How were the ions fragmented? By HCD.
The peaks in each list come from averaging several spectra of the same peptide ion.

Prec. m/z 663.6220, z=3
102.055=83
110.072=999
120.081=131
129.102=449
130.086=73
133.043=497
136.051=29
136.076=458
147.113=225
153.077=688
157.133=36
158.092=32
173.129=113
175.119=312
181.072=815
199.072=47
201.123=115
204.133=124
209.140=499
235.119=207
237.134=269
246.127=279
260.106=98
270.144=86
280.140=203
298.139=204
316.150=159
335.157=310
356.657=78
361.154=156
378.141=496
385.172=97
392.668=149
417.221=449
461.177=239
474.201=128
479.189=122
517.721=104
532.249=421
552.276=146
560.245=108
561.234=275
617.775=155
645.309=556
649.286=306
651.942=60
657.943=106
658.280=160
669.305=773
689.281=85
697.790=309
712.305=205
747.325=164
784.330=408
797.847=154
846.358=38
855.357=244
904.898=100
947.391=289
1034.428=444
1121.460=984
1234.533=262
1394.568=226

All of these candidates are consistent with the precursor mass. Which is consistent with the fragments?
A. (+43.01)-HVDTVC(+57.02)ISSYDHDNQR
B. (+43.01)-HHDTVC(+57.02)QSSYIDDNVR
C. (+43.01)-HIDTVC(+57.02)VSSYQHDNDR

A

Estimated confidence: 99%
What each peak is: immonium H = 110.072, immonium C(cam) = 133.043, immonium Y = 136.076, a1 = 153.077, y1-NH3 = 158.092, internal TV-CO = 173.129, y1 = 175.119, b1 = 181.072, internal TV = 201.123, internal VC(+57.02) = 260.106, b2 = 280.140, internal VDT-H2O = 298.139, internal VDT = 316.150, y5++ = 335.157, internal TVC(+57.02) = 361.154, y6++ = 392.668, y3 = 417.221, y7++ = 474.201, y8++ = 517.721, y4 = 532.249, y9++ = 561.234, y10++ = 617.775, p-NH3+++ = 657.943, p-NH3+++ 13C = 658.280, y5 = 669.305, y11-NH3++ = 689.281, y11++ = 697.790, y12++ = 747.325, y6 = 784.330, y13++ = 797.847, y14-H2O++ = 846.358, y14++ = 855.357, y15++ = 904.898, y7 = 947.391, y8 = 1034.428, y9 = 1121.460, y10 = 1234.533, y11 = 1394.568